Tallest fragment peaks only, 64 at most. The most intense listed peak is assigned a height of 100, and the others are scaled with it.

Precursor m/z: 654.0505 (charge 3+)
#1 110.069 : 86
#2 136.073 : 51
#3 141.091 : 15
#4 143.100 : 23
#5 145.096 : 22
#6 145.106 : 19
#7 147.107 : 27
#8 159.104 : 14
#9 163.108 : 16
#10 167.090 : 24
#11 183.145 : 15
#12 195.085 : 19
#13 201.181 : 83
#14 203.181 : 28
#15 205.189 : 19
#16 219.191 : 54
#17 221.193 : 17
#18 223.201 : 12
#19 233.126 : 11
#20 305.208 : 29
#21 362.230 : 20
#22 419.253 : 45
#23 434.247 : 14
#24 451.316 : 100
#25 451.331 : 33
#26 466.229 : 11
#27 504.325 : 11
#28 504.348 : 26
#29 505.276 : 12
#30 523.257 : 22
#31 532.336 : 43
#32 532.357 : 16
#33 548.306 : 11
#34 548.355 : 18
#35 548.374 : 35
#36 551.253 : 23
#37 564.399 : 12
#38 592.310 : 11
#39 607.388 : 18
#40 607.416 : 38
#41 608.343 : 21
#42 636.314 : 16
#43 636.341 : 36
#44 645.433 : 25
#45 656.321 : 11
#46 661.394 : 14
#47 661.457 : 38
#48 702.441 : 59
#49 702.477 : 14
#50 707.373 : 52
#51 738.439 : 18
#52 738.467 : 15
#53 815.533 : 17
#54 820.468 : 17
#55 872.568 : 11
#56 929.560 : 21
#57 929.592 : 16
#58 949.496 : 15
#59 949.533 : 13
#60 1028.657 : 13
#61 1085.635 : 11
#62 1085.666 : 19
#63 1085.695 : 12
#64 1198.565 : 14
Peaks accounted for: y1 (451.316), y3 (607.416), y4 (738.439), b1 (362.230), b2 (419.253), b3 (532.336), b4 (645.433), b5 (702.441), b6 (815.533), b7 (872.568), b8 (929.560), b9 (1028.657), b10 (1085.666), a3 (504.348), imm H (110.069)
Peptide call: (+304.21)-GGILGLGGVGHMGVK(+304.21)
Chance of being right: 99%
Modified residues: an iTRAQ 8-plex tag on the N-terminus and an iTRAQ 8-plex tag on K15 | Molecular formula: C73[13C]14H150N24[15N]2O22S | Calculated mass: 1959.1549 Da | Share of listed intensity explained: 34% | Backbone bonds with an ion: 13 of 14 | Neutral mass: 1959.130 Da | Order not fixed by the main ion series: G13-V14

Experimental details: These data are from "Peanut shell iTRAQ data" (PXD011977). Sampled organism(s): Arachis hypogaea. The sample: run type: fraction series; material: shell; extract: high-pH reversed-phase peptide fraction; itraq channels: mixed treatment conditions. Protease for the digest: trypsin. Acquisition was done on TripleTOF 5600.